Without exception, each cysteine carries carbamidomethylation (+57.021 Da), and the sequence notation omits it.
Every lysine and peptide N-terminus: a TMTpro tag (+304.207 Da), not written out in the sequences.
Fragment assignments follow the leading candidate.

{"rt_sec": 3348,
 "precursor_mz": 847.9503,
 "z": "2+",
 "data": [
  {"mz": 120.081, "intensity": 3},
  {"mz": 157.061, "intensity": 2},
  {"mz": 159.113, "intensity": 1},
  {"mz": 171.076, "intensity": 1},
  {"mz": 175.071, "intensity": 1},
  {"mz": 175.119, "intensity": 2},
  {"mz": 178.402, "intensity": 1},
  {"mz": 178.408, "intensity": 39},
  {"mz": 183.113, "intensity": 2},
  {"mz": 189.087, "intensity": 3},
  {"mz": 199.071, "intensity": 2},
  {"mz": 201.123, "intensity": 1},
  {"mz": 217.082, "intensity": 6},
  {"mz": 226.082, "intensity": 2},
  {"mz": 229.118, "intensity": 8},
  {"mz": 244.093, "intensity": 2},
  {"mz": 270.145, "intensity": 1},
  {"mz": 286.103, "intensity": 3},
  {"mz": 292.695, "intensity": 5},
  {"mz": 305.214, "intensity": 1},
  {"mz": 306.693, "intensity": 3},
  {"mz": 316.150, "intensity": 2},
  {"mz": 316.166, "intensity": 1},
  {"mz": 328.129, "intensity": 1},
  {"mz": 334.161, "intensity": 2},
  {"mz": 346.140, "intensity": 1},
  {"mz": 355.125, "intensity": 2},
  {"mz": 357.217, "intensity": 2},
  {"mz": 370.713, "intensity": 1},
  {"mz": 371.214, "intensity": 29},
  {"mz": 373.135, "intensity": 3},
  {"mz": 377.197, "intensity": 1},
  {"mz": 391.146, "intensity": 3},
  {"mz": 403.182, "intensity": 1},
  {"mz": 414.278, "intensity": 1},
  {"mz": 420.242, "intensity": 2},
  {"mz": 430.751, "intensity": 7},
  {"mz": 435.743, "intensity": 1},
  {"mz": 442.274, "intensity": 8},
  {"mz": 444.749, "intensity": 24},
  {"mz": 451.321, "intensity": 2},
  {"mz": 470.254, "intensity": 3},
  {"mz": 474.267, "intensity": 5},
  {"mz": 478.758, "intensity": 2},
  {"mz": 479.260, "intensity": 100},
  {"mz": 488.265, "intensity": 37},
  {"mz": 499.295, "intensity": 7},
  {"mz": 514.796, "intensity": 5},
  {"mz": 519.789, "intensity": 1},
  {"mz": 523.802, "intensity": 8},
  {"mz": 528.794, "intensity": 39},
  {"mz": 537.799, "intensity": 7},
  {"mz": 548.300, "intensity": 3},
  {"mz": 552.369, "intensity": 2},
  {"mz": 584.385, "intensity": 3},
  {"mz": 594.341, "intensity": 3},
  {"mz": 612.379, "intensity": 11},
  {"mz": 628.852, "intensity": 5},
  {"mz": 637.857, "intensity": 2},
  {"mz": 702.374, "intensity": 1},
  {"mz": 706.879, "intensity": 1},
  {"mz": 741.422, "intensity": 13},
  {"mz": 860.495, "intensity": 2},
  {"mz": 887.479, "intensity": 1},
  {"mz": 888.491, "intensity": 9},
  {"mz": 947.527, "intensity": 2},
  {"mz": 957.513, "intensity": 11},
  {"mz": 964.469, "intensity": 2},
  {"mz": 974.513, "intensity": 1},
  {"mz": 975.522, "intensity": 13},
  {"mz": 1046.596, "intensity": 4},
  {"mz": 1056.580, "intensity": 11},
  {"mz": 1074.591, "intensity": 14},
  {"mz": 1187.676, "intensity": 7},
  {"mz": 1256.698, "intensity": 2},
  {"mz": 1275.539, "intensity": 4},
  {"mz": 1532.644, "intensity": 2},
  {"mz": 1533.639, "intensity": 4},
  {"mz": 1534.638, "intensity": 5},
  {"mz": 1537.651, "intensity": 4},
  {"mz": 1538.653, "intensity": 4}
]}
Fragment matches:
| m/z | ion |
|---|---|
| 334.161 | y(3) |
| 442.274 | b(1) |
| 499.295 | b(2) |
| 612.379 | b(3) |
| 741.422 | b(4) |
| 888.491 | b(5) |
| 975.522 | b(6) |
| 488.265 | b(6)^2 |
| 1074.591 | b(7) |
| 537.799 | b(7)^2 |
| 1187.676 | b(8) |
| 594.341 | b(8)^2 |
| 637.857 | b(9)^2 |
| 229.118 | y(2)-H2O |
| 316.150 | y(3)-H2O |
| 403.182 | y(4)-H2O |
| 702.374 | y(7)-H2O |
| 957.513 | b(6)-H2O |
| 479.260 | b(6)-H2O^2 |
| 1056.580 | b(7)-H2O |
| 528.794 | b(7)-H2O^2 |
| 1256.698 | b(9)-H2O |
| 628.852 | b(9)-H2O^2 |
| 414.278 | a(1) |
| 584.385 | a(3) |
| 860.495 | a(5) |
| 947.527 | a(6) |
| 1046.596 | a(7) |
| 157.061 | SS-H2O internal |
| 175.071 | SS internal |
| 183.113 | IS-H2O internal |
| 189.087 | SE-CO internal |
| 199.071 | SE-H2O internal |
| 201.123 | IS internal |
| 217.082 | SE internal |
| 391.146 | SSSE internal |
| 120.081 | Imm-F |
| 305.214 | intact tag |
Candidates:
- HGIEFSVISSSEV [0.99]
Modifications: only the fixed ones | Formula: C69[13C]7H120N16[15N]2O25 | Precursor mass error: +0.8 ppm | Explained intensity: 64% | Backbone bonds with an ion: 10 of 12 | Protein match: Saccharopine dehydrogenase-like oxidoreductase (SCCPDH, Q8NBX0) | Location: 417-429 | Neutral mass: 1693.886 Da | Residues whose order the peaks leave open: S11-V13

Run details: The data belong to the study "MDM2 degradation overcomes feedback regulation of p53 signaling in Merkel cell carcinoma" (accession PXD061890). The biological source of the sample is Homo sapiens. Protease for the digest: trypsin. The mass spectrometer used was Orbitrap Fusion Lumos, with HCD as the fragmentation method.